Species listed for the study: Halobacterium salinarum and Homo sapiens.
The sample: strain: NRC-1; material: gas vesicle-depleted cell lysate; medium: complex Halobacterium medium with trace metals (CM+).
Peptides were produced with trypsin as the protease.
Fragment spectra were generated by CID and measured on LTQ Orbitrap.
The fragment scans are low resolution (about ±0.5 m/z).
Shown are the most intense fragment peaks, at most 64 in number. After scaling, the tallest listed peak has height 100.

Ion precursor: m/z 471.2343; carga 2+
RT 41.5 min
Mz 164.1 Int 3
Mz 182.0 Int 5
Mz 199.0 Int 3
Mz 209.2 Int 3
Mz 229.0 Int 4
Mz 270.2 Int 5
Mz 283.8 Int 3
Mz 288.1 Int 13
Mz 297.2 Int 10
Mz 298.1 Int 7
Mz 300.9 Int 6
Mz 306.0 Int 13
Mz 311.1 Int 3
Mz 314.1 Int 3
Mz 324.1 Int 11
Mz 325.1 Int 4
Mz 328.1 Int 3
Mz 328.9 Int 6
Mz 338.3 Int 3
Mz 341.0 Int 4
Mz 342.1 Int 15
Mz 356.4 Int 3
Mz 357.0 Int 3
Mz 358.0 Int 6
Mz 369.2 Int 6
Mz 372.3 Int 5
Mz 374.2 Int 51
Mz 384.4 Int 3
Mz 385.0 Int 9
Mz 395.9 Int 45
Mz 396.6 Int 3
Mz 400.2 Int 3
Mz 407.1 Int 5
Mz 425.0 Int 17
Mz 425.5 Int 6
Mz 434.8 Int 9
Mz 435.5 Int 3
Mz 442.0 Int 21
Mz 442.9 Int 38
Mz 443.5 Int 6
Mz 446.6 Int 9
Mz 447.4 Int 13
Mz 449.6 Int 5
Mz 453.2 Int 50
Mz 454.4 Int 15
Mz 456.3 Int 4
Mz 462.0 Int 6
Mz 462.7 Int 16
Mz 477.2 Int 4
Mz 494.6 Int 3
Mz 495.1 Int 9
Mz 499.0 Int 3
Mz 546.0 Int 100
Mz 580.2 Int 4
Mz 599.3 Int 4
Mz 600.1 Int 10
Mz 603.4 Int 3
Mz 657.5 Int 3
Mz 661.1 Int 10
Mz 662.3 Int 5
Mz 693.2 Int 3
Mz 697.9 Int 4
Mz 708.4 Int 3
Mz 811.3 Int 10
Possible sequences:
1. GFEIVDVY: 0.80
Precursor neutral mass: 940.454 Da
Peak identities: {"y1": 182.0, "y3": 395.9, "y4": 495.1, "b5": 546.0, "b6": 661.1, "y4-18": 477.2, "a3": 306.0}